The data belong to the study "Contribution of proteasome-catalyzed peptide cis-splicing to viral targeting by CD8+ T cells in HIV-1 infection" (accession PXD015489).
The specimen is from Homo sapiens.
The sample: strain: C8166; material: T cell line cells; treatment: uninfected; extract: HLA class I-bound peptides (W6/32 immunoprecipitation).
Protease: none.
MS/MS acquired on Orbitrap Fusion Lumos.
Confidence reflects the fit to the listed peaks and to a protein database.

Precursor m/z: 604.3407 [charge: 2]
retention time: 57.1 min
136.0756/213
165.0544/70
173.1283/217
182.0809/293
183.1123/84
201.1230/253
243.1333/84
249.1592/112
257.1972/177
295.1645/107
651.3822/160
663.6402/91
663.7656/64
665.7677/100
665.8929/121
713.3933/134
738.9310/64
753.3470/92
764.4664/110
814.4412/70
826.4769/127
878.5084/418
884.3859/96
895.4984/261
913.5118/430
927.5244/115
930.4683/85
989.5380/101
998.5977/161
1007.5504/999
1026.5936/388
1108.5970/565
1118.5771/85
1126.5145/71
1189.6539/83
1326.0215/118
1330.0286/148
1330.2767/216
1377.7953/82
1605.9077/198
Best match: VTENLRLSLY
Confidence in the match: 0.99
PTMs: none; Formula: C54H90N14O17; Calculated mass: 1206.6608 Da; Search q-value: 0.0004; Species: Homo sapiens; Observed mass: 1206.667 Da
Ions assigned: 1007.55 (y8), 1108.60 (y9), 913.51 (b8), 878.51 (y7), 1026.59 (b9), 182.08 (y1), 895.50 (b8-H2O), 201.12 (b2), 173.13 (a2), 136.08 (Imm-Y), 998.60 (a9), 651.38 (y5), 713.39 (b6), 826.48 (b7), 764.47 (y6), 295.16 (y2), 989.54 (y8-H2O), 183.11 (b2-H2O)